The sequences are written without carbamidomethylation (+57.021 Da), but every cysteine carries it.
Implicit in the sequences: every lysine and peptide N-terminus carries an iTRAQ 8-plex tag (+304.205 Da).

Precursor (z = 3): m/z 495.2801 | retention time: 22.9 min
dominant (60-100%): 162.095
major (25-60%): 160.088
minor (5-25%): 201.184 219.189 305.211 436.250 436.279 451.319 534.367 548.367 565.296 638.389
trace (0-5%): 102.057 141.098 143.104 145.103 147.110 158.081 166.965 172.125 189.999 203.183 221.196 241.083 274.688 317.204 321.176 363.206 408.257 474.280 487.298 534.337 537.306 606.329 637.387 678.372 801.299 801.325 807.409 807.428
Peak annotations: 565.30: b2, 436.25: b1, 548.37: y2, 451.32: y1, 305.21: tag ion, 678.37: b3, 537.31: a2, 807.43: b4, 274.69: y2^2, 408.26: a1
Call: MEIEEPK 99%
Modifications: only the fixed ones; Monoisotopic mass: 1482.8213 Da; Share of listed intensity explained: 26%; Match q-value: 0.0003; Protein match: GTP-binding protein 4 (Gtpbp4, Q99ME9); Residues: 388-394; Protein's organism: Mus musculus; Stretches of unproven order: none

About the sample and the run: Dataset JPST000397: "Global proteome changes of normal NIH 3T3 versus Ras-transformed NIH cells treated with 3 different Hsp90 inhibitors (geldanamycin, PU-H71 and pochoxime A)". Species: Mus musculus. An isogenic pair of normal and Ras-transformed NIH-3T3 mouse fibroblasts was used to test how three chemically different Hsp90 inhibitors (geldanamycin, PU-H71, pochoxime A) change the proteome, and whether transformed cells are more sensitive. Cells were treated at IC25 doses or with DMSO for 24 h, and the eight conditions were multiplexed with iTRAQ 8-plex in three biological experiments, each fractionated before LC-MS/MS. Conditions of this sample: material: cultured fibroblast cells; time: 24 h treatment; medium: DMEM with 10% fetal bovine serum; mixed in run: normal NIH-3T3 and Ras-transformed NIH-3T3 cells treated with vehicle (DMSO), geldanamycin, PU-H71 or pochoxime A. The protease here was trypsin. Instrument: TripleTOF 5600.